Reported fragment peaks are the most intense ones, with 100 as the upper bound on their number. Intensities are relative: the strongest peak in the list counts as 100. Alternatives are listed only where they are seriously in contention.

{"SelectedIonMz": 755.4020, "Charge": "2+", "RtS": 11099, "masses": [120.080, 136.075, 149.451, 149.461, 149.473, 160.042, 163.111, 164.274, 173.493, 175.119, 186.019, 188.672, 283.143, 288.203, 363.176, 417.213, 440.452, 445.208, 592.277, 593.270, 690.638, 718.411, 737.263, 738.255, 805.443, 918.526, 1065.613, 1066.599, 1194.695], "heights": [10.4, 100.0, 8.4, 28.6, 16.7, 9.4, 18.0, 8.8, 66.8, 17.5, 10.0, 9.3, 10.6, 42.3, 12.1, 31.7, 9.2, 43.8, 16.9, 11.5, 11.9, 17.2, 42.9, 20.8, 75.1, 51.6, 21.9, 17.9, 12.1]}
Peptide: [Gln->pyro-Glu]-QAVYFLSTTLDLR, 99%
Formula: C70H108N16O21 | Backbone bonds with an ion: 6 of 12 | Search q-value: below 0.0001 | Protein: Protein arginine N-methyltransferase 7 (Prmt7, Q922X9) | Species: Mus musculus | Neutral mass: 1508.789 Da | Order not shown by the fragments: Q1-Y4, T8-D11
Annotation: 120.080 imm F, 136.075 imm Y, 175.119 y1, 288.203 y2, 417.213 a4, 445.208 b4, 592.277 b5, 718.411 y6, 805.443 y7, 918.526 y8

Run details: The origin of the sample is Mus musculus. The peptides result from digestion with trypsin. For these measurements the instrument was Orbitrap Fusion Lumos and fragmentation was done by HCD.